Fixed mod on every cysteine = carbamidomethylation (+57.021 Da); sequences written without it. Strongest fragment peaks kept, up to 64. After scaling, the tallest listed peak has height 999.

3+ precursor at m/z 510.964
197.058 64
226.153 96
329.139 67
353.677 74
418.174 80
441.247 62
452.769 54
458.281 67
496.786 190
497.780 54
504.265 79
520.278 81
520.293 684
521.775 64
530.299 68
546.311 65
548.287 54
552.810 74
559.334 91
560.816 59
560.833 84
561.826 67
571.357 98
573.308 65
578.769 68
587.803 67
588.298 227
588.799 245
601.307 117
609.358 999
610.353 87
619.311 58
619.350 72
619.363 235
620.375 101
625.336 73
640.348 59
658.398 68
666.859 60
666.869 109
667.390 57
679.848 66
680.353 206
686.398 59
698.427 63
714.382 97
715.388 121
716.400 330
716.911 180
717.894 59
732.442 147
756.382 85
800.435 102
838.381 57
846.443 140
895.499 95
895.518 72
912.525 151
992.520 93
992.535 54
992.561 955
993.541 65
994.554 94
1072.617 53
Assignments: y(5) = 520.293; y(6) = 619.363; y(7) = 732.442; y(8) = 895.499; y(9) = 992.561; y(9)++ = 496.786; y(10)++ = 560.833; y(11)++ = 609.358; y(12)++ = 666.869; y(13)++ = 716.400; b(8) = 912.525; b(6)-NH3 = 619.350; b(9)-NH3 = 994.554; b(9)-NH3++ = 497.780; int. PK = 226.153; int. PYLVG = 530.299; int. PKPYLV = 698.427
Top candidate: VVDPKPYLVGGMKK
Match confidence: 99%
Also possible: nothing close
Mods: none
Formula: C71H119N17O18S
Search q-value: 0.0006
Organism: Candidatus Lokiarchaeum
Order not shown by the fragments: G10-K14

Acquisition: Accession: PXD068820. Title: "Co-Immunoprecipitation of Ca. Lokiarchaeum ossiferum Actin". The sample analysed here came from Candidatus Lokiarchaeum ossiferum. Sample details: material: formaldehyde-crosslinked cell lysate; treatment: anti-Lokiactin antibody pull-down; extract: immunoprecipitation, on-bead digest. Enzyme used for proteolysis: trypsin. What were the spectra measured on? timsTOF HT.